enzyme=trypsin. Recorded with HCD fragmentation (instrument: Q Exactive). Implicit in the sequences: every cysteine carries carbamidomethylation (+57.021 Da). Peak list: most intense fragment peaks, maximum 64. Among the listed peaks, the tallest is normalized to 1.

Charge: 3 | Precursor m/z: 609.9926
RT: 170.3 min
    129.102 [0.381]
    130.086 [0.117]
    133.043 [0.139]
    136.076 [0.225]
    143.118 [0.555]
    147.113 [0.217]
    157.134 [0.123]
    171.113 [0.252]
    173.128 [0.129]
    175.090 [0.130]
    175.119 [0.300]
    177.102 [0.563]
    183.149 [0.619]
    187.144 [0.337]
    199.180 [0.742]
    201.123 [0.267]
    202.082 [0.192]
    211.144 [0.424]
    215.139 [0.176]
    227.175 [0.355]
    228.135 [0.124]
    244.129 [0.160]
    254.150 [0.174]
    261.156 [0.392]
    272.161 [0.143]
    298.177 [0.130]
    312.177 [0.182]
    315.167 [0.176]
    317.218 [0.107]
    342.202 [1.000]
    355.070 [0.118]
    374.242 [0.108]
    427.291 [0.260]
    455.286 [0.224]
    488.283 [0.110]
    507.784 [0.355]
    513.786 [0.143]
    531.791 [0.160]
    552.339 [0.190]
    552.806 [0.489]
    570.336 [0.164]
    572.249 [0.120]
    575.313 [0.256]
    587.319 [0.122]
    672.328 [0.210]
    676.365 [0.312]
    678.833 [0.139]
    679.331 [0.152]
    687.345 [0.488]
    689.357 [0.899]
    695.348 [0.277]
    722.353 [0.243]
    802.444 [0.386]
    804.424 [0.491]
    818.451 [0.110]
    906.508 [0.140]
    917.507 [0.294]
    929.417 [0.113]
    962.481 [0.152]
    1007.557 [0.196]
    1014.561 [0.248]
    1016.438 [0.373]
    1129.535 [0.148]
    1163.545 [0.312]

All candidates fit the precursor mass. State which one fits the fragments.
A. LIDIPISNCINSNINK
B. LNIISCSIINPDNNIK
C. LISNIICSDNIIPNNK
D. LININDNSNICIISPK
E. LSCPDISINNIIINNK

Choice A, LIDIPISNCINSNINK.

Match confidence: high
Fragment ions:
m/z 342.20: b3
m/z 689.36: y6
m/z 199.18: a2
m/z 687.35: y12^2
m/z 261.16: y2
m/z 802.44: y7
m/z 129.10: y1-18
m/z 227.18: b2
m/z 1163.55: y10
m/z 427.29: a4
m/z 575.31: y5
m/z 455.29: b4
m/z 147.11: y1
m/z 672.33: y6-17
m/z 552.34: b5
m/z 315.17: int. ISN
m/z 244.13: y2-17
m/z 962.48: y8
m/z 679.33: y12-17^2 M+1
m/z 133.04: immonium C(cam)
m/z 678.83: y12-17^2
m/z 298.18: int. PIS
m/z 572.25: int. PISNC
m/z 130.09: y1-17
m/z 488.28: y4
m/z 374.24: y3